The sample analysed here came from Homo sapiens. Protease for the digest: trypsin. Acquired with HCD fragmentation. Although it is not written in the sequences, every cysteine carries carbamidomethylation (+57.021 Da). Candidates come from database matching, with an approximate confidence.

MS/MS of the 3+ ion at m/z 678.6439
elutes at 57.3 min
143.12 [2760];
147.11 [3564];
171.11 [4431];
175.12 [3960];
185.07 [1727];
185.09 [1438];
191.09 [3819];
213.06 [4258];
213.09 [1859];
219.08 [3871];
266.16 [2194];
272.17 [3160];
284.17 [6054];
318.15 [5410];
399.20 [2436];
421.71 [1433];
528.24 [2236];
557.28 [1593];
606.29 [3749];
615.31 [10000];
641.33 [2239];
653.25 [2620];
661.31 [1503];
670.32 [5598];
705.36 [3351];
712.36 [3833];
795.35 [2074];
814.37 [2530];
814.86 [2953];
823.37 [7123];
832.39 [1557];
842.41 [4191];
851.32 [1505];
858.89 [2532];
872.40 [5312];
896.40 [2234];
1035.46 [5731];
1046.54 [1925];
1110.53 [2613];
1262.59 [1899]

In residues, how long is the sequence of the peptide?
19 residues long.

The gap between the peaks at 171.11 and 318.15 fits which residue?
A gap of 147.04 fits methionine (M) with oxidation, residue mass 147.04.

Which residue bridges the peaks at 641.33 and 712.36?
The spacing comes out at 71.03. That corresponds to alanine (A), residue mass 71.04.

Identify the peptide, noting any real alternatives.
VAM[Oxidation]APDGNGGLYCALEDHK
Confidence: 0.90
Alternative assignments: nothing close

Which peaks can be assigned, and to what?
{"y1": 147.11, "y2": 284.17, "y3": 399.20, "y4": 528.24, "y5": 641.33, "y6": 712.36, "y7": 872.40, "y8": 1035.46, "y11": 1262.59, "y15++": 823.37, "y16++": 858.89, "b2": 171.11, "b3": 318.15, "y2-H2O": 266.16, "y15-H2O++": 814.37, "y15-NH3++": 814.86, "a2": 143.12, "int(PD-CO)": 185.09, "int(AM[Oxidation]-CO)": 191.09, "int(PD)": 213.09, "int(AM[Oxidation])": 219.08}

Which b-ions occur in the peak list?
b2 and b3.

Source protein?
UDP-N-acetylhexosamine pyrophosphorylase-like protein 1 (UAP1L1, Q3KQV9), residues 219 to 237.

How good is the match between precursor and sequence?
Error in ppm: +5.7 (calculated m/z 678.6400).

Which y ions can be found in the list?
y1, y2, y3, y4, y5, y6, y7, y8, y11, y15 and y16.